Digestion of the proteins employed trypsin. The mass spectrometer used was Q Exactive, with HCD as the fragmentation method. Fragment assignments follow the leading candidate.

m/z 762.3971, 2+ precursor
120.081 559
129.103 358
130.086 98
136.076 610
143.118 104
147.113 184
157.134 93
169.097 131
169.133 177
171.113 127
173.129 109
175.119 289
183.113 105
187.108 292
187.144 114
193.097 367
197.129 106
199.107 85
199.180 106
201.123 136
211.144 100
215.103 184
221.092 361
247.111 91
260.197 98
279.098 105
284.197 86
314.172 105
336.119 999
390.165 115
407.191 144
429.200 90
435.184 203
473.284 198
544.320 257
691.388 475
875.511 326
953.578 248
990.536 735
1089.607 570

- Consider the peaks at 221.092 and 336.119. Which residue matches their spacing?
  The spacing of 115.027 matches aspartate (D), whose residue mass is 115.027.

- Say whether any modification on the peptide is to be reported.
  Modifications to report: none.

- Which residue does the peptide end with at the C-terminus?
  Arginine (R).

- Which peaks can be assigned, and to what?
  y(1) +R (175.119), y(5) (473.284), y(6) +A (544.320), y(7) +F (691.388), y(9) +IA (875.511), y(10) +D (990.536), y(11) +V (1089.607), b(2) +GY (221.092), b(3) +D (336.119), b(4) +V (435.184), a(2) (193.097), a(4) (407.191), internal-GL-CO (143.118), internal-GL (171.113), internal-DV-CO (187.108), internal-DV (215.103), internal-YD (279.098), internal-DVV (314.172), internal-DVVD (429.200), imm(F) (120.081), imm(Y) (136.076)

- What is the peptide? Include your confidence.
  1) GYDVVDIAFAGGLAR (almost certain, 99%)

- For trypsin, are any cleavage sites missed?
  No missed sites.

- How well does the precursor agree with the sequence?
  The calculated m/z comes out at 762.3963, for an error of +1.1 ppm.

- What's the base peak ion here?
  m/z 336.119 = b(3); the first 3 residues (GYD), charge 1+.